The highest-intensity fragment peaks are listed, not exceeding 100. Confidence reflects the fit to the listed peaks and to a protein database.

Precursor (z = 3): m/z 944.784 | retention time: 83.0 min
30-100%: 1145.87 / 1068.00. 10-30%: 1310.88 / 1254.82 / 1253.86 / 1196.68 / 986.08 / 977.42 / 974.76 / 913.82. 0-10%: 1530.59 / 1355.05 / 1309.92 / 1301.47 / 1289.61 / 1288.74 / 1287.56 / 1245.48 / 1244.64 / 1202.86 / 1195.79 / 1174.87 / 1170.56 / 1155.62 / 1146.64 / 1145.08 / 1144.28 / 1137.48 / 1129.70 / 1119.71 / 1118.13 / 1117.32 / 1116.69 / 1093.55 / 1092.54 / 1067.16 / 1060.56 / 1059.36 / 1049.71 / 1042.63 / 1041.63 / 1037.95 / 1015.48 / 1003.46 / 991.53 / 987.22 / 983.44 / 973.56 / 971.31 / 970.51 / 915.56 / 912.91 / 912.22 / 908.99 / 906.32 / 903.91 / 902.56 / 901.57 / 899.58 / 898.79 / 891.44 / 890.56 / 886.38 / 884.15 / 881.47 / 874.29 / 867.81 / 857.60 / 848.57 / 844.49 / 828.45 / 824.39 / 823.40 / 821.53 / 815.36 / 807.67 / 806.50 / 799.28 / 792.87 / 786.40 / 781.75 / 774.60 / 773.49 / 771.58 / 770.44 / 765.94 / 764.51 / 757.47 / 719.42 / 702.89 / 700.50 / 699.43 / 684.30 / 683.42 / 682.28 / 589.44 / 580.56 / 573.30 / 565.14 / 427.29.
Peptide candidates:
* VNIDTGVYEPVDNEGTNEEALAHFAK (prob. 99%)
Mods: none; Formula: C123H186N32O45; Calculated monoisotopic mass: 2831.3250 Da; Backbone bonds with an ion: 13 of 25; Source protein: Patatin (CFC21_096774, A0A9R1MZ12); Precursor neutral mass: 2831.330 Da
Assignments:
y5: 573.30
b7: 699.43
b7 isotope: 700.50
y7: 757.47
y8: 886.38
y18-NH3^2 or y18-H2O^2: 977.42
y18^2: 986.08
b9: 991.53
y9: 1015.48
y20^2: 1117.32
y10: 1129.70
y21^2: 1145.87
y23^2: 1253.86
y12: 1287.56
y12 isotope: 1288.74
y14: 1530.59

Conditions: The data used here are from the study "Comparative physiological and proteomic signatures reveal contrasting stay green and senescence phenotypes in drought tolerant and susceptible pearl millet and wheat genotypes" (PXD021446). The study's record names Triticum aestivum and [Pennisetum] glaucum subsp. monodii. Recorded for this sample: extract: total protein, SDS-PAGE pre-fractionated, in-gel tryptic digest. Digestion enzyme: trypsin. The measurements used LTQ Orbitrap Elite as the mass spectrometer and CID for fragmentation. Expect fragment mass errors of up to 0.5 m/z.